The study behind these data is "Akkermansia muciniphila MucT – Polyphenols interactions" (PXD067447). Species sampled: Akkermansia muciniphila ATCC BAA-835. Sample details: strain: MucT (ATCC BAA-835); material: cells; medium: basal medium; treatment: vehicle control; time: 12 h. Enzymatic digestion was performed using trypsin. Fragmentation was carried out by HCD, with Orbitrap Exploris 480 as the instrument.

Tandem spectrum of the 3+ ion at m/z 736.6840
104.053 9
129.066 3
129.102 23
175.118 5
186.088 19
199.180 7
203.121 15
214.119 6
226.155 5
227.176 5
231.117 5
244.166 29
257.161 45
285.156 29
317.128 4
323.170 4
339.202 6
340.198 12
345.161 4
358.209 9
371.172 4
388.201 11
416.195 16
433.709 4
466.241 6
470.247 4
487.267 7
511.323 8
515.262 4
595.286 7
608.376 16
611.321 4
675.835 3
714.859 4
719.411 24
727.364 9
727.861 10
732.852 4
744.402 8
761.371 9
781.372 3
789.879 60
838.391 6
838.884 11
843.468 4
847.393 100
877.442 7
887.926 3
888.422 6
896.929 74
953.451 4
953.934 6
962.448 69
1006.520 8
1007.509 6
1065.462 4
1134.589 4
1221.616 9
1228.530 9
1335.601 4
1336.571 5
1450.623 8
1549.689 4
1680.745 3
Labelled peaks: y2 +PK 244.166, y3 +N 358.209, y6 +RTE 744.402, y7 +V 843.468, y8 +Y 1006.520, y9 +Q 1134.589, y10 +S 1221.616, y10^2 611.321, y11^2 +E 675.835, y12^2 +N 732.852, y13^2 +G 761.371, y14^2 +G 789.879, y15^2 +D 847.393, y16^2 +V 896.929, y17^2 +M 962.448, b2 +AG 129.066, b3 +G 186.088, b4 +V 285.156, b5 +M 416.195, b6 +V 515.262, y1-H2O 129.102, y2-H2O 226.155, y3-H2O 340.198, y6-NH3 727.364, y14-NH3^2 781.372, y15-H2O^2 838.391, y15-NH3^2 838.884, y16-H2O^2 887.926, y16-NH3^2 888.422, y17-H2O^2 953.451, y17-NH3^2 953.934, a4 257.161, a5 388.201, a6 487.267, VM-CO internal 203.121, GGV internal 214.119, VM internal 231.117, GGVM internal 345.161, imm M 104.053
Matches:
  AGGVMVDGGNESQYVRTENPK (confident)
Elemental formula: C91H146N28O34S | Precursor mass error: +1.1 ppm | Intensity explained: 80% | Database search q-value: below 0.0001 | Protein: DUF362 domain-containing protein (Amuc_0961, B2UQQ8) | Neutral mass: 2207.030 Da